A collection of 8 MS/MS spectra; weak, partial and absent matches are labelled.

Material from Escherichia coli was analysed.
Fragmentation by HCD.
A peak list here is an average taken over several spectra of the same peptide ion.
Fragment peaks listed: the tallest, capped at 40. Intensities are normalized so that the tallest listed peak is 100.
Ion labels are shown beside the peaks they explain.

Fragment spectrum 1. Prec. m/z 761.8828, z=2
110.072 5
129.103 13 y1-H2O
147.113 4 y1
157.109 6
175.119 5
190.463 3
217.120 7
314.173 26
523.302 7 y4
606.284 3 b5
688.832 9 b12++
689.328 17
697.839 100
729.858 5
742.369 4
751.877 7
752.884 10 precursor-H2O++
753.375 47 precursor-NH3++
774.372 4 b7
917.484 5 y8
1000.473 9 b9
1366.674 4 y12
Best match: RNFGMPAPEGYRK
How sure: 0.90
Runners-up: n/a
Backbone bonds with an ion: 5 of 12 | Order taken from the database: N2-M5, P6-A7, P8-E9, G10-R12

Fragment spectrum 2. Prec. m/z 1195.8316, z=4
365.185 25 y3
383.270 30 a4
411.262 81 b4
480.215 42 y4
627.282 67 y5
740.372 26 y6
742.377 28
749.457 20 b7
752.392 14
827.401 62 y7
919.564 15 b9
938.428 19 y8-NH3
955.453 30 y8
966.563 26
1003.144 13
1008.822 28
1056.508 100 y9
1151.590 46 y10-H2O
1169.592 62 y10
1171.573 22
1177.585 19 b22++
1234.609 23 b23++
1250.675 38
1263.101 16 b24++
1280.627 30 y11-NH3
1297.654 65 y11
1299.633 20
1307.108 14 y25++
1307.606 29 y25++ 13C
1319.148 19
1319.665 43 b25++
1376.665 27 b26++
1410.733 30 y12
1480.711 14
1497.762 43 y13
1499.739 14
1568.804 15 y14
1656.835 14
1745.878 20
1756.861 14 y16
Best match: SPLLPQLGLGADYTYSN[Deamidated]GYRDANGINSNATSASLQLTQSIFDMSK
How sure: 0.60
Runners-up: SPLLPQLGLGADYTYSNGYRDAN[Deamidated]GINSNATSASLQLTQSIFDMSK (0.30)
Too few site-determining ions to place the modification firmly.

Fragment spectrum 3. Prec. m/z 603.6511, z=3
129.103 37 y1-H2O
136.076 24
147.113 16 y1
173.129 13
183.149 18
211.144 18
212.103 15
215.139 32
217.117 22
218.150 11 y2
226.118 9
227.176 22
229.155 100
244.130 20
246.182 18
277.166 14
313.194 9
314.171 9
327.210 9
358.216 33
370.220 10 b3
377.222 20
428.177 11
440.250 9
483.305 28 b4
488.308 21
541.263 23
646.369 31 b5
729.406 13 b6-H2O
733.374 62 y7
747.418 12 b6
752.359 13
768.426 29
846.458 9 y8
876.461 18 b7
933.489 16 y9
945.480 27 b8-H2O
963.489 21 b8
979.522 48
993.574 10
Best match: RNVLYTESIGDETIAK
How sure: 0.99
Runners-up: n/a
Backbone bonds with an ion: 9 of 15 | Order taken from the database: R1-V3, G10-I14

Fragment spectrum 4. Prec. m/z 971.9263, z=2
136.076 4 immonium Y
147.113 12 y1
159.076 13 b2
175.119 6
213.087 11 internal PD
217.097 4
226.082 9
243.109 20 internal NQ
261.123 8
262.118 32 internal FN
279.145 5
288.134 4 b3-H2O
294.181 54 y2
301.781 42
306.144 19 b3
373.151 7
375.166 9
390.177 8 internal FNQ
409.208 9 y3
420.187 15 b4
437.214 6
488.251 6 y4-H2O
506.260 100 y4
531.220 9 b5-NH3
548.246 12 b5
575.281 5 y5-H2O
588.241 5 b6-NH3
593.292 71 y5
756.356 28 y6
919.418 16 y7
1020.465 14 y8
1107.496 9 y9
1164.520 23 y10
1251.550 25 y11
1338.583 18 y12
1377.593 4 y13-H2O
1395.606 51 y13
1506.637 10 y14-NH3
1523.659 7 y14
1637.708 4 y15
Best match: SAFNQGSSGSTYYSPDFK
How sure: 0.99
Runners-up: n/a
Backbone bonds with an ion: 16 of 17 | Order taken from the database: S1-A2

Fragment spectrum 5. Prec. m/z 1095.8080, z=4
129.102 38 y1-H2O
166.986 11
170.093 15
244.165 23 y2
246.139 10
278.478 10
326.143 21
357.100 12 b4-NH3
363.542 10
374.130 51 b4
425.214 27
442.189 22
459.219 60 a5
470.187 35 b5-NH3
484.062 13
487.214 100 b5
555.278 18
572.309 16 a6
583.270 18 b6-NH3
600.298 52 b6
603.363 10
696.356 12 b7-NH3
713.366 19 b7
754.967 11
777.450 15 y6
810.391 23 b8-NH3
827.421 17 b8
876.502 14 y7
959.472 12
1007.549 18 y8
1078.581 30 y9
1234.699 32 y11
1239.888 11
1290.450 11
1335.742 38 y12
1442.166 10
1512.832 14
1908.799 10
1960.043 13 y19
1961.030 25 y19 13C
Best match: SGDNIILNMPN[Deamidated]NVTFDSSSATLKPAGANTLTGVAMVLKEYPK
How sure: 0.30
Runners-up: SGDNIILNMPNNVTFDSSSATLKPAGAN[Deamidated]TLTGVAMVLKEYPK (0.25); SGDNIILNMPNN[Deamidated]VTFDSSSATLKPAGANTLTGVAMVLKEYPK (0.25); SGDNIILN[Deamidated]MPNNVTFDSSSATLKPAGANTLTGVAMVLKEYPK (0.05)
Too few site-determining ions to place the modification firmly.

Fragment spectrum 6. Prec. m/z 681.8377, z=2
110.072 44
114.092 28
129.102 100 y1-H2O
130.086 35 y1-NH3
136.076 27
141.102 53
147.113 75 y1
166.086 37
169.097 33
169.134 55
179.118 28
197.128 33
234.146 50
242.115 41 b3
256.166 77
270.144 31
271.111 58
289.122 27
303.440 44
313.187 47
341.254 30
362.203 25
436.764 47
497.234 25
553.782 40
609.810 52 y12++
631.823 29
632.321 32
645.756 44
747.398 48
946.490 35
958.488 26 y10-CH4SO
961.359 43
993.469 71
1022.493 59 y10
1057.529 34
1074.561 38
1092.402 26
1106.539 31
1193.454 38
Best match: SGPVGM[Oxidation]QTLSNAGK
How sure: 0.90
Runners-up: n/a
Backbone bonds with an ion: 4 of 13 | Order taken from the database: S1-G2, G5-G13

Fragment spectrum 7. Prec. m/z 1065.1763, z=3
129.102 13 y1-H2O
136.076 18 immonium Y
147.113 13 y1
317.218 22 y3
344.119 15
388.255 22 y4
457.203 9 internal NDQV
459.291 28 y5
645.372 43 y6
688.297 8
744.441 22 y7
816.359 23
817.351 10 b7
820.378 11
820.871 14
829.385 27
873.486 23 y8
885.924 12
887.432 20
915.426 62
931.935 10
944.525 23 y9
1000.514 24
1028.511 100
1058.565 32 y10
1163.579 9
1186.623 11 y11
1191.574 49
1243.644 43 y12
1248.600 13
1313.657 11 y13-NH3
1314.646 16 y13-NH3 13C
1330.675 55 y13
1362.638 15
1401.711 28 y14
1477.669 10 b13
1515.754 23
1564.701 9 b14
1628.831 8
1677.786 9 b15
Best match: SDRTNDQVIYGNNSLN[Deamidated]ASGQNAEVWAAGLK
How sure: 0.70
Runners-up: SDRTNDQVIYGN[Deamidated]NSLNASGQNAEVWAAGLK (0.15); SDRTNDQVIYGNN[Deamidated]SLNASGQNAEVWAAGLK (0.10)
Too few site-determining ions to place the modification firmly.

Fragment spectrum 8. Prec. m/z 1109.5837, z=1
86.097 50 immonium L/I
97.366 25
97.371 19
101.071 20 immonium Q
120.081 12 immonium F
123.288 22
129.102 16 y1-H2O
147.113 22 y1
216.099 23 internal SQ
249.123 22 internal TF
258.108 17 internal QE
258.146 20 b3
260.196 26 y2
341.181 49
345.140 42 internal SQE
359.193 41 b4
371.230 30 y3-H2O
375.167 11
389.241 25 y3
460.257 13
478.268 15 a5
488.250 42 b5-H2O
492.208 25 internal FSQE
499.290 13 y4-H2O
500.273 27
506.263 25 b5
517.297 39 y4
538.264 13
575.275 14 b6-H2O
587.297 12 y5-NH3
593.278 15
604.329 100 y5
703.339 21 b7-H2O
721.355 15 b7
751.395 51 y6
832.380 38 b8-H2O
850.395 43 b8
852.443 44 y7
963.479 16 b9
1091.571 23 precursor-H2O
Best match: SGITFSQELK
How sure: 0.99
Runners-up: n/a
Backbone bonds with an ion: 7 of 9 | Order taken from the database: S1-I3